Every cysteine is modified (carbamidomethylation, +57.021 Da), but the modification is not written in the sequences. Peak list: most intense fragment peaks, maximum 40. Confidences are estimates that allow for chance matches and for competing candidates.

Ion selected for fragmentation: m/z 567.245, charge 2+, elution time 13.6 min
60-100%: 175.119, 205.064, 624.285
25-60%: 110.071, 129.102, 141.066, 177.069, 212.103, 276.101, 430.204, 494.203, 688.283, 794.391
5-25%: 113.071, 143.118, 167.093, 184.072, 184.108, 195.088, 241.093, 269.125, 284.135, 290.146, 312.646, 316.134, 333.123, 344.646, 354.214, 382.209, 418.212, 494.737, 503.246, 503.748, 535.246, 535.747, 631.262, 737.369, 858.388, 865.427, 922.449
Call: M(ox)GAGLGHGM(ox)DR
Match confidence: confident
PTMs: oxidation on M1 and oxidation on M9; Elemental formula: C43H72N16O16S2; Theoretical neutral mass: 1132.4754 Da; Intensity explained: 84%; Backbone bonds with an ion: 8 of 10; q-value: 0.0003; Source protein: Heterogeneous nuclear ribonucleoprotein M (HNRNPM, P52272); Residues: 419-429; Protein's organism: Homo sapiens; Observed mass: 1132.475 Da
Peak annotations: 205.06 (b2), 624.29 (y6-CH4SO), 175.12 (y1), 794.39 (y8-CH4SO), 430.20 (y4-CH4SO), 688.28 (y6), 276.10 (b3), 212.10 (b3-CH4SO), 494.20 (y4), 177.07 (a2), 110.07 (imm(H)), 141.07 (b2-CH4SO), 269.13 (b4-CH4SO), 333.12 (b4), 535.75 (precursor-CH4SO++ M+1), 858.39 (y8), 737.37 (y7-CH4SO), 535.25 (precursor-CH4SO++), 922.45 (y10-CH4SO), 631.26 (y5), 195.09 (int GH), 865.43 (y9-CH4SO), 382.21 (b5-CH4SO), 290.15 (y2), 167.09 (int GH-CO), 284.14 (y5-CH4SO++), 344.65 (y6++), 312.65 (y6-CH4SO++), 316.13 (y5++)

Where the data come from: The sample originates from Homo sapiens. The sample: strain: HEK293T expressing RUNX1-Clu-Myc; genotype: overexpression of RUNX1-Clu-Myc; treatment: MG132 then Lanatoside C; dose: MG132 5 µM; time: MG132 1 h, then Lanatoside C 6 h. The proteins were cleaved with trypsin. Spectra were recorded on Orbitrap Fusion Lumos using HCD fragmentation.